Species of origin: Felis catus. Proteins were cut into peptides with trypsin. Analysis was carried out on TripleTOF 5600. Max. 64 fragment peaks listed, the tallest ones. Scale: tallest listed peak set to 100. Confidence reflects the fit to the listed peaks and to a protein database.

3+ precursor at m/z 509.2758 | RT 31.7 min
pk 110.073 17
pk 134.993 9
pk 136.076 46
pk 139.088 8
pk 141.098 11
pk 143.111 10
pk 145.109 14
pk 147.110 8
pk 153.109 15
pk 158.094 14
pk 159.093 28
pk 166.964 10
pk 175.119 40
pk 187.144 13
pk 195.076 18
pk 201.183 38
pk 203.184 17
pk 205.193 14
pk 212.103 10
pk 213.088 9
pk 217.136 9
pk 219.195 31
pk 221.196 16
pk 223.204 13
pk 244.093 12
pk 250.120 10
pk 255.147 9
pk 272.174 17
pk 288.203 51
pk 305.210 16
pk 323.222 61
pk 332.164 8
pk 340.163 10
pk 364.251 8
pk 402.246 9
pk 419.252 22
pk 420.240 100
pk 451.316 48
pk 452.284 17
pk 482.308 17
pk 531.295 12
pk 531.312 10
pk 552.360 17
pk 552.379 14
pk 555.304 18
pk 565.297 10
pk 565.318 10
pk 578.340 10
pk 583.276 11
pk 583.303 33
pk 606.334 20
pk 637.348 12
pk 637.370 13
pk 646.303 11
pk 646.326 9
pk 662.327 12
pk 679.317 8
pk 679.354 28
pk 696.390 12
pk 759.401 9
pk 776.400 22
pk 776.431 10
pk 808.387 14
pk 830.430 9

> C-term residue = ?
Arginine (R).

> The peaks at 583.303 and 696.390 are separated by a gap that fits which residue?
Between the peaks lies a gap of 113.087, matching leucine or isoleucine (L/I), for which the residue mass is 113.084.

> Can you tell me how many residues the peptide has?
Peptide length = 10 residues.

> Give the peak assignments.
175.12 (y1), 288.20 (y2), 759.40 (y6), 830.43 (y7), 420.24 (b1), 583.30 (b2), 696.39 (b3), 158.09 (y1-NH3), 565.30 (b2-H2O), 555.30 (a2), 136.08 (imm Y), 305.21 (tag ion)

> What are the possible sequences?
[+304.2054]-DYIALNEDLR (very strong, 99%)

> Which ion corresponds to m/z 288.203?
m/z 288.203 is identified as y2, representing the last 2 residues (LR), charge 1+.

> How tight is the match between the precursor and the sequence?
theoretical_mz=509.2770; error=-2.3 ppm.

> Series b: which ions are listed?
b1, b2 and b3.

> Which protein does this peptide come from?
Ig-like domain-containing protein (A0ABI7Z5W3), residues 198 to 207 (not unique: other genes encoding it, 14).